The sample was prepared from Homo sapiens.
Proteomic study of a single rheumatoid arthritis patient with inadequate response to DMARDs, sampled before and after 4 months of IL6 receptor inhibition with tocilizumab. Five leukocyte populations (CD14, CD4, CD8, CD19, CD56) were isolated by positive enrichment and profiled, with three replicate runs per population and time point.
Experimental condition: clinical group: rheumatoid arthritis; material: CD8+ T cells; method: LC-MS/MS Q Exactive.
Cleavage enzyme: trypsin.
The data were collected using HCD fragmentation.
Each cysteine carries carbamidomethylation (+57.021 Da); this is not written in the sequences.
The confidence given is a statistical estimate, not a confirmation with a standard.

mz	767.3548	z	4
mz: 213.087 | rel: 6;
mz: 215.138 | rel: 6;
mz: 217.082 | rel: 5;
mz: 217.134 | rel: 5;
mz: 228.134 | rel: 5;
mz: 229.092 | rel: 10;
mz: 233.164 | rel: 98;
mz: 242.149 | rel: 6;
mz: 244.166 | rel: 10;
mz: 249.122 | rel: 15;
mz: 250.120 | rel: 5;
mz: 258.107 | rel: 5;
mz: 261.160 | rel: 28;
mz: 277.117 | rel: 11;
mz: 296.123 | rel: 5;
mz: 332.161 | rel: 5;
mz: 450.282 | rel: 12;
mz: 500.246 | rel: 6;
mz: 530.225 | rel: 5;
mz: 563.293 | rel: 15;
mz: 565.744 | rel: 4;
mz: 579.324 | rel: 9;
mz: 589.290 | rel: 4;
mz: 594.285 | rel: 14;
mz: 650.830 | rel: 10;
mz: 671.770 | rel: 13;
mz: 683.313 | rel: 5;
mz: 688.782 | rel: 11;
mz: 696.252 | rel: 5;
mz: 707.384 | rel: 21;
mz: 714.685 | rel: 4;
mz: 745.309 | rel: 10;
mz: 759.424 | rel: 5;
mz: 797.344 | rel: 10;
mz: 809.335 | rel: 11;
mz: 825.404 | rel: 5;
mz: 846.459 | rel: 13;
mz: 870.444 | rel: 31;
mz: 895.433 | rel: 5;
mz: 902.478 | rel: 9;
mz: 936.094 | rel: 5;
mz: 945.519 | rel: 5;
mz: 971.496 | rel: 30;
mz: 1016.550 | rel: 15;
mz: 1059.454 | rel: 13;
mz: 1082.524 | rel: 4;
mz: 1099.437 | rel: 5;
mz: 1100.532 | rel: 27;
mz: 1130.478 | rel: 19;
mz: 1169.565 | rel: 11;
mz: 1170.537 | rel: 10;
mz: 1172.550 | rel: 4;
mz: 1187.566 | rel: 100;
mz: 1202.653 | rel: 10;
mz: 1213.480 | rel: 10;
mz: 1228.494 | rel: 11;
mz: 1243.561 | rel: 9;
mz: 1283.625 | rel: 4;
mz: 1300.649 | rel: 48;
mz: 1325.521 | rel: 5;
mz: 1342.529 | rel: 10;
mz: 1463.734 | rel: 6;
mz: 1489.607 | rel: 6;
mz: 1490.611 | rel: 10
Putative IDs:
1) LFEGENEHLSSMNNYLSETYQEFRK picked at isotope +1 [probable]
Mods: none; Elemental formula: C134H197N35O46S; Calculated mass: 3064.3873 Da; Bond coverage: 11 of 24; Protein match: Ras GTPase-activating-like protein IQGAP2 (IQGAP2, Q13576); Residues: 1153-1177; Protein's organism: Homo sapiens; Stretches of unproven order: L1-F2, E3-S11, M12-N14, F23-K25
Peaks accounted for:
450.282,y3+
579.324,y4+
707.384,y5+
870.444,y6+
971.496,y7+
1100.532,y8+
1187.566,y9+
594.285,y9++
1300.649,y10+
650.830,y10++
1463.734,y11+
261.160,b2+
1243.561,b11+
217.134,y3-NH3++
1082.524,y8-H2O+
1169.565,y9-H2O+
1170.537,y9-NH3+
1283.625,y10-NH3+
233.164,a2+
217.082,int SE
229.092,int NN
249.122,int FE-CO
258.107,int QE
277.117,int FE